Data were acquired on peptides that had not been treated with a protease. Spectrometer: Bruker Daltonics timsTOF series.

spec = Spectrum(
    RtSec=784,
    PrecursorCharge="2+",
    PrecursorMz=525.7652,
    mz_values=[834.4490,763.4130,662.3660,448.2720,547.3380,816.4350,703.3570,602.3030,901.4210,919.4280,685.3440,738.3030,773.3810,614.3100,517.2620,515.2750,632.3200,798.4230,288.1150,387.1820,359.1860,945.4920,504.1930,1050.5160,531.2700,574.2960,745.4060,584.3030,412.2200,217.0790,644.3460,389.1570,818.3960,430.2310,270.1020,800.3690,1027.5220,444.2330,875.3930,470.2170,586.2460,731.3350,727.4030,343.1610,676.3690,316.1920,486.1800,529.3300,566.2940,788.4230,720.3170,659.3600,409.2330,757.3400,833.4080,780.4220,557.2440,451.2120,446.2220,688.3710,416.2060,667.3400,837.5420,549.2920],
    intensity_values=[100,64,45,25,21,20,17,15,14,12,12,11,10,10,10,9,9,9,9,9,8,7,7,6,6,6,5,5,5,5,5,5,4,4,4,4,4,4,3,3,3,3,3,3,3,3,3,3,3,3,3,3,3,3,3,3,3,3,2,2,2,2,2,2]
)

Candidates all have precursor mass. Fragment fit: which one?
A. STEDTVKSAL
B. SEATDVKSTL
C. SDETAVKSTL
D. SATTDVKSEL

It's B: SEATDVKSTL.

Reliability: confident
Annotated peaks: b2 (217.0790), b3-18 (270.1020), b3 (288.1150), int(ATDV) (387.1820), b4 (389.1570), int(DVKS) (430.2310), y4 (448.2720), b9-18(2+) (451.2120), b5-18 (486.1800), b5 (504.1930), precursor-17(2+) (517.2620), y5-18 (529.3300), y5 (547.3380), y6-18 (644.3460), y6 (662.3660), a7 (703.3570), b7 (731.3350), y7-18 (745.4060), y7 (763.4130), b8-18 (800.3690), y8-18 (816.4350), b8 (818.3960), y8 (834.4490), b9-18 (901.4210), b9 (919.4280), y9-18 (945.4920), precursor (1050.5160)